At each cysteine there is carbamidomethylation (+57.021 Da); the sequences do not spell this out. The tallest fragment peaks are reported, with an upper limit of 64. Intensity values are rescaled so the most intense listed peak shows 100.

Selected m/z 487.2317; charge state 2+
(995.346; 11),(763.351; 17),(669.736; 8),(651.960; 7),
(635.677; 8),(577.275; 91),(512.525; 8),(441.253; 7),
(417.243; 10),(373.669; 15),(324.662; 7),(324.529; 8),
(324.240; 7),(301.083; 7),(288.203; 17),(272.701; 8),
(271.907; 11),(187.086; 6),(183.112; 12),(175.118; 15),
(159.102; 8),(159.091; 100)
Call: [Gln->pyro-Glu]-QVWCEIR 99%
Modified residues: cyclisation to pyroglutamate on the N-terminus; Molecular formula: C43H64N12O12S; Calculated mass: 972.4487 Da; Error: +0.1 ppm; Explained intensity: 71%; Cleavages seen: 5 of 6; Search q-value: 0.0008; Neutral mass: 972.449 Da; Order not fixed by the main ion series: Q1-V2
Matched peaks: y1 (175.118) | y2 (288.203) | y3 (417.243) | y4 (577.275) | y5 (763.351) | y5-NH3²⁺ (373.669) | a2 (183.112) | imm. W (159.091)

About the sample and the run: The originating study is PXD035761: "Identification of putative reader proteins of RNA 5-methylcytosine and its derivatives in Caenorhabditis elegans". The sample was sourced from Caenorhabditis elegans. The sample was digested using trypsin. The instrument in this experiment was Q Exactive. Fragments with a clear isotope pattern were recalculated as singly charged ions.